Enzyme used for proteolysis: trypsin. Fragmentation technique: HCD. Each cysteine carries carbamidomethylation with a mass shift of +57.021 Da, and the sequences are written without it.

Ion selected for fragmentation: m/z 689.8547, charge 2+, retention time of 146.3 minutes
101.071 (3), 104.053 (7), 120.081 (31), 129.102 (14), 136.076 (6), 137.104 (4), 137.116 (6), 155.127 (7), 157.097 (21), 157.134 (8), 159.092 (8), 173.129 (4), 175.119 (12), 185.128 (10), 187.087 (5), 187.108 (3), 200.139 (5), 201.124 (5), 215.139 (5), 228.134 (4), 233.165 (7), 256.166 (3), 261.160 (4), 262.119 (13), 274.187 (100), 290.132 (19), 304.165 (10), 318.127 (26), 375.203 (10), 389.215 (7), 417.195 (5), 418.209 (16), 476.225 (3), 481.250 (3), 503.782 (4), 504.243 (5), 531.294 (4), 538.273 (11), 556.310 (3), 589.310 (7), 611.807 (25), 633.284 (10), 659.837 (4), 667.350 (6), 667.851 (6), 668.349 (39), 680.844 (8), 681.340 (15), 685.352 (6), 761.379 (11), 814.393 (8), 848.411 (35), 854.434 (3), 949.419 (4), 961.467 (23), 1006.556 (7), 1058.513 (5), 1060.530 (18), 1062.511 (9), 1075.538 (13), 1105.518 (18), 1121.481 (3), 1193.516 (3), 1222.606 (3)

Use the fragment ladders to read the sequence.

With m/z 689.8547 and charge 2+, the precursor has a neutral mass of 1377.695 Da.

The y series is read from the C-terminus and starts from water plus a proton (19.018):
y1 175.119: +156.101 = R
y2 274.187: +99.068 = V
y3 389.215: +115.028 = D
y4 504.243: +115.028 = D
y5 633.284: +129.041 = E
y6 761.379: +128.095 = K
y7 848.411: +87.032 = S
y9 1075.538: +227.127 = possibly A + R, or L/I + N, or Q + V (order not shown)
y10 1222.606: +147.068 = F
Intact peptide (MH+) less the final y ion: 156.10 = possibly R, or G + V (order not shown)

b fragments, read from the N-terminus, starting with one proton (1.007):
b? 157.097: +156.090 = possibly R, or G + V (order not shown)
b? 304.165: +147.068 = F
b? 418.209: +114.044 = N
b? 531.294: +113.085 = L/I
b? 1105.518: +574.224 = residues not identified by this step
MH+ - H2O - last b ion: 255.17 = possibly R + V (order not shown)

From these steps alone: <156.090>FNLSKEDDVR. L stands for leucine or isoleucine, which have the same mass.

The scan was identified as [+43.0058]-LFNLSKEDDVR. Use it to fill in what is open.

[+43.0058]-L weighs 156.090, for the gap of 156.090.
Whole peptide: calculated 1377.689 Da, measured 1377.695.

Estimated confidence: high
Annotated peaks: 120.081 (imm(F)), 129.102 (a1), 157.097 (b1), 173.129 (LS-CO internal), 175.119 (y1), 200.139 (NL-CO internal), 201.124 (LS internal), 228.134 (NL internal), 262.119 (FN internal), 274.187 (y2), 304.165 (b2), 375.203 (FNL internal), 389.215 (y3), 418.209 (b3), 481.250 (y8^2), 504.243 (y4), 531.294 (b4), 538.273 (y9^2), 611.807 (y10^2), 633.284 (y5), 680.844 (precursor-H2O^2), 681.340 (precursor-NH3^2), 761.379 (y6), 848.411 (y7), 1058.513 (y9-NH3), 1075.538 (y9), 1105.518 (b9), 1222.606 (y10)